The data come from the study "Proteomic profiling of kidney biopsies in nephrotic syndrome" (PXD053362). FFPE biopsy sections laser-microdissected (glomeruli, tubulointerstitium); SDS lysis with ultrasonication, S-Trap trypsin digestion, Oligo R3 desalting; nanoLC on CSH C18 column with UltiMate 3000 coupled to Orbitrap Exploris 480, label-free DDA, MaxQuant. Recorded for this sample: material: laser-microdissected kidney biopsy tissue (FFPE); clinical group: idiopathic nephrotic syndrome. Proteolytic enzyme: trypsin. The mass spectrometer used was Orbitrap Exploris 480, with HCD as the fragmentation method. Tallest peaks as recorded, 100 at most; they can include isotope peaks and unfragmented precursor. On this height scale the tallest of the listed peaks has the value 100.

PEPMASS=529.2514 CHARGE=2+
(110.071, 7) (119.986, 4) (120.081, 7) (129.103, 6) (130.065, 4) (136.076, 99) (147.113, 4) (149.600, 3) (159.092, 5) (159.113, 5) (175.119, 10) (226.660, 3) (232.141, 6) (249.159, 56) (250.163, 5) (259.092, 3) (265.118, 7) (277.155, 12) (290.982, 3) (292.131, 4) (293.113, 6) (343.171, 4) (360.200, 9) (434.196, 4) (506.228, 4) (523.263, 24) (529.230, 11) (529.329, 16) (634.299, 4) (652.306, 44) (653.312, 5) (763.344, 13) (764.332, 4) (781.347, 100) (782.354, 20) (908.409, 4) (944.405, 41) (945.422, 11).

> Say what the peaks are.
175.119 -> y1 +R; 232.141 -> y2 +G; 360.200 -> y3 +Q; 523.263 -> y4 +Y; 652.306 -> y5 +E; 781.347 -> y6 +E; 944.405 -> y7 +Y; 277.155 -> b2 +LY; 343.171 -> y3-NH3; 634.299 -> y5-H2O; 763.344 -> y6-H2O; 249.159 -> a2; 259.092 -> EE internal; 265.118 -> YE-CO internal; 292.131 -> YQ internal; 293.113 -> YE internal; 136.076 -> immonium Y; 250.163 -> a2 iso1; 653.312 -> y5 iso1; 782.354 -> y6 iso1

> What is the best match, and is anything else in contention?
{"LYEEYQGR": "99%"}

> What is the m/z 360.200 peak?
The ion at m/z 360.200 is y3, corresponding to the last 3 residues (QGR), charge 1+.

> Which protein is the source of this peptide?
Keratin, type II cytoskeletal 80 (KRT80, Q6KB66), residues 131 to 138.

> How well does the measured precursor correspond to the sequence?
The m/z calculates to 529.2511, so the error is +0.6 ppm.